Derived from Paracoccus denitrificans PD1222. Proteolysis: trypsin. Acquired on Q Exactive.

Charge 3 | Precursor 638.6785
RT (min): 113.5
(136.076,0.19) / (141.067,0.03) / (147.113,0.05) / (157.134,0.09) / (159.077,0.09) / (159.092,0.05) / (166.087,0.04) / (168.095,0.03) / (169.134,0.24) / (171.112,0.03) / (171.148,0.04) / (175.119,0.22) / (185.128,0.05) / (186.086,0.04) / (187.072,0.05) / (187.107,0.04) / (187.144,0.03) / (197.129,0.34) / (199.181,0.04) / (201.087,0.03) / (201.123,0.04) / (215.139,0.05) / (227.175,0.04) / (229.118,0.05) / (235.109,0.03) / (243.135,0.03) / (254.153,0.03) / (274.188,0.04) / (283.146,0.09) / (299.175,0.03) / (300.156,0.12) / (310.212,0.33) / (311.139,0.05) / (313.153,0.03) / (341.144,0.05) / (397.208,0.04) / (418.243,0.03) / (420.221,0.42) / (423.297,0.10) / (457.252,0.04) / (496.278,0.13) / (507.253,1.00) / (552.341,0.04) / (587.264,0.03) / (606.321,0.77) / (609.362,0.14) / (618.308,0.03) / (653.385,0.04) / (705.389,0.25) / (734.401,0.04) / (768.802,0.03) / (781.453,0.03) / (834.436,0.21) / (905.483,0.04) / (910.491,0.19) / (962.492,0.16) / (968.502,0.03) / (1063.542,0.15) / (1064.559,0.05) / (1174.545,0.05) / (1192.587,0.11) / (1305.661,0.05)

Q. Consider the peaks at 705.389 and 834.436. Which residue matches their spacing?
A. The difference is 129.047, which corresponds to glutamate (E), residue mass 129.043.

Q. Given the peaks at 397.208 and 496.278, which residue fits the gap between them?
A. The peaks are 99.070 apart, matching valine (V) with residue mass 99.068.

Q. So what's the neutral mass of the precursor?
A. 1913.014 Da [(m/z − 1.00728) × 3].

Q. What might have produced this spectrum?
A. ADIPVLIETGAEVVSGSTR
Estimated confidence: 0.99

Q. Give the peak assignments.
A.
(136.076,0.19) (?) / (141.067,0.03) (?) / (147.113,0.05) (?) / (157.134,0.09) (?) / (159.077,0.09) (a2) / (159.092,0.05) (?) / (166.087,0.04) (?) / (168.095,0.03) (?) / (169.134,0.24) (int(PV-CO)) / (171.112,0.03) (?) / (171.148,0.04) (?) / (175.119,0.22) (y1) / (185.128,0.05) (?) / (186.086,0.04) (?) / (187.072,0.05) (b2) / (187.107,0.04) (int(VS)) / (187.144,0.03) (?) / (197.129,0.34) (int(PV)) / (199.181,0.04) (int(LI-CO)) / (201.087,0.03) (int(AE)) / (201.123,0.04) (int(DI-CO)) / (215.139,0.05) (int(IE-CO)) / (227.175,0.04) (int(LI)) / (229.118,0.05) (int(DI)) / (235.109,0.03) (?) / (243.135,0.03) (int(IE)) / (254.153,0.03) (?) / (274.188,0.04) (?) / (283.146,0.09) (?) / (299.175,0.03) (?) / (300.156,0.12) (b3) / (310.212,0.33) (int(IPV)) / (311.139,0.05) (?) / (313.153,0.03) (?) / (341.144,0.05) (?) / (397.208,0.04) (b4) / (418.243,0.03) (?) / (420.221,0.42) (y4) / (423.297,0.10) (int(IPVL)) / (457.252,0.04) (?) / (496.278,0.13) (b5) / (507.253,1.00) (y5) / (552.341,0.04) (int(PVLIE)) / (587.264,0.03) (?) / (606.321,0.77) (y6) / (609.362,0.14) (b6) / (618.308,0.03) (?) / (653.385,0.04) (int(PVLIET)) / (705.389,0.25) (y7) / (734.401,0.04) (?) / (768.802,0.03) (?) / (781.453,0.03) (?) / (834.436,0.21) (y8) / (905.483,0.04) (?) / (910.491,0.19) (?) / (962.492,0.16) (y10) / (968.502,0.03) (?) / (1063.542,0.15) (y11) / (1064.559,0.05) (?) / (1174.545,0.05) (?) / (1192.587,0.11) (y12) / (1305.661,0.05) (y13)

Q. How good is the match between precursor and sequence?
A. Error in ppm: +1.6 (calculated m/z 638.6775).

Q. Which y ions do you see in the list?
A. y1, y4, y5, y6, y7, y8, y10, y11, y12 and y13.

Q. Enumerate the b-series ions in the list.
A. b2, b3, b4, b5 and b6.

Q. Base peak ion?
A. That's y5 at m/z 507.253, in other words the last 5 residues (SGSTR), charge 1+.